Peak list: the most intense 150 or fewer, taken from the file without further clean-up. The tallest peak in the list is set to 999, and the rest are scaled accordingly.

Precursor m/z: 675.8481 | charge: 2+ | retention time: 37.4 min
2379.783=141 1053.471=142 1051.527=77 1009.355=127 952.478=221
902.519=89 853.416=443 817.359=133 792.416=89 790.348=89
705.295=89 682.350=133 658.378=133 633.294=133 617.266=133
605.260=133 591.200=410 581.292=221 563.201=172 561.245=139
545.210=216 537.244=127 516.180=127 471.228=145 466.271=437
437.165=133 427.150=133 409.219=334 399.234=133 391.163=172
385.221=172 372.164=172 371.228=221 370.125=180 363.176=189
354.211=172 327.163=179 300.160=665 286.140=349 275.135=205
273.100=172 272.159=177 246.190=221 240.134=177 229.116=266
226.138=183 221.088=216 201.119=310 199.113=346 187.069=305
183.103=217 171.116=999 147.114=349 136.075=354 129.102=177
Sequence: IGEVVGNTDGYVK 99%
Calculated monoisotopic mass: 1349.6827 Da
Precursor mass error: -0.8 ppm
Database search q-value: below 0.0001
From protein: beta-fructofuranosidase (Cgl1116, Q8NRD6)
Residues: 133-145
Protein's organism: Corynebacterium glutamicum
Measured neutral mass: 1349.682 Da
Peak identities: 136.075: Y immonium; 147.114: y1; 171.116: b2; 272.159: a3; 286.140: internal-GEV; 300.160: b3; 399.234: b4; 466.271: y4; 581.292: y5; 682.350: y6; 853.416: y8; 952.478: y9; 1051.527: y10

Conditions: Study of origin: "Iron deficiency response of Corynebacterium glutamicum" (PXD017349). Source species: Corynebacterium glutamicum ATCC 13032. The peptides come from proteins digested with trypsin. The spectra were recorded on TripleTOF 6600.